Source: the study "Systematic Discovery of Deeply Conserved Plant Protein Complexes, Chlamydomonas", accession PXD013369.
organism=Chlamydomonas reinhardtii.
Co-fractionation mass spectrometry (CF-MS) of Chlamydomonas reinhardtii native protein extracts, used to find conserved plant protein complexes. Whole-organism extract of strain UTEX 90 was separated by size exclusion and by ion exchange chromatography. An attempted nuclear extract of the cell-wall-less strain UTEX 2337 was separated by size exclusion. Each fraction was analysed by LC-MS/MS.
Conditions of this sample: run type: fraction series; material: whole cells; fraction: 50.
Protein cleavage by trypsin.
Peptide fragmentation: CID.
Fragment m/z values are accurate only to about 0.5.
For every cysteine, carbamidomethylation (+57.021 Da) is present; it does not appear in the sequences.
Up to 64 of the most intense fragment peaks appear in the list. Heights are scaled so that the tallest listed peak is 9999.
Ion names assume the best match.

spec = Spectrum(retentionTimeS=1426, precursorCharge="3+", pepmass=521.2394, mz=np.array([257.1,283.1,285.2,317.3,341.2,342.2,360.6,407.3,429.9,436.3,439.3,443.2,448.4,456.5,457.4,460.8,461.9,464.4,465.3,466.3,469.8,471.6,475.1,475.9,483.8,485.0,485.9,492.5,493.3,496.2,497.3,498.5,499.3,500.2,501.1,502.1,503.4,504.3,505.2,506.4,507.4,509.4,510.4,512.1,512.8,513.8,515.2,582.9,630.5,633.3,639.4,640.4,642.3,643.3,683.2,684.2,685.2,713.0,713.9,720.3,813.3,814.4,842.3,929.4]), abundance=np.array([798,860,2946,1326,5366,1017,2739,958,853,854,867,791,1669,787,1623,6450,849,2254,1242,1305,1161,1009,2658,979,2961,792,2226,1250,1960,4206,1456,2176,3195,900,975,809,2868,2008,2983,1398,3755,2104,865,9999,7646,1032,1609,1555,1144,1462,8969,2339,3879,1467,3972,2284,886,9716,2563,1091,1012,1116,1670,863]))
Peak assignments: a2 at 257.1; b2 at 285.2; y6^2 at 360.6; y3 at 439.3; b8-H2O^2 at 456.5; y8^2 at 460.8; y4 at 496.2; y4 13C at 497.3; y10^2 at 582.9; y5 at 633.3; y11^2 at 639.4; b5 at 642.3; b5 13C at 643.3; y12^2 at 713.0; y6 at 720.3; b7 at 842.3; b8 at 929.4
First choice: HFLEDAESHGTYR
Conf.: secure, 99%
Modified residues: none | Calculated monoisotopic mass: 1560.6957 Da | Precursor error: +0.4 ppm | Share of listed intensity explained: 35% | Cleavages seen: 8 of 12 | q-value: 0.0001 | Protein: Protease Do-like PDZ domain-containing protein (CHLRE_14g617600v5, A8HNV3) | Protein positions: 310-322 | Taxon: Chlamydomonas reinhardtii